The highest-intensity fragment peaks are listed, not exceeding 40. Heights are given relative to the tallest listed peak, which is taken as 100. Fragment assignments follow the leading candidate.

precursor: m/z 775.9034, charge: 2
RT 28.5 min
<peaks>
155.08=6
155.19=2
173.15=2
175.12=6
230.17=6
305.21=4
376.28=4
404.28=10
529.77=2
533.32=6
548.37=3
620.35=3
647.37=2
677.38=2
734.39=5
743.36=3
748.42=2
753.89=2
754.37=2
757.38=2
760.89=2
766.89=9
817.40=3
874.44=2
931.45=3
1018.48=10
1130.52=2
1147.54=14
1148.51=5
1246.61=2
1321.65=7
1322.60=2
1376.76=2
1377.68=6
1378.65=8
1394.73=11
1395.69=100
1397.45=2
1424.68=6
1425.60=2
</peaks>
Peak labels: y1 at 175.12 | y9 at 817.40 | y10 at 874.44 | y11 at 931.45 | y12 at 1018.48 | y13 at 1147.54 | b1 at 404.28 | b2 at 533.32 | b3 at 620.35 | b4 at 677.38 | b5 at 734.39 | y13-NH3 at 1130.52 | a1 at 376.28 | p-H2O++ at 766.89
Rank 1: (tmtpro)-VESGGPGTSAASAR
Assignment confidence: fairly high
Lower-ranked matches: none
Modifications: a TMTpro tag on the N-terminus | Formula: C57[13C]7H108N18[15N]2O24 | Calculated monoisotopic mass: 1549.8021 Da | Intensity explained: 30% | Bond coverage: 6 of 13 | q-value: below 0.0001 | From protein: Multiple myeloma tumor-associated protein 2 (MMTAG2, Q9BU76) | Location: 153-166 | Taxon: Homo sapiens | Stretches of unproven order: P6-A13

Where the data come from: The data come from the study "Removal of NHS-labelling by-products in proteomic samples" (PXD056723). The study covers Homo sapiens and Bos taurus. Conditions of this sample: strain: Expi293; material: cell line tryptic peptides; treatment: Tris quench. Digestion: trypsin. Fragmentation by HCD; spectra measured on Orbitrap Ascend.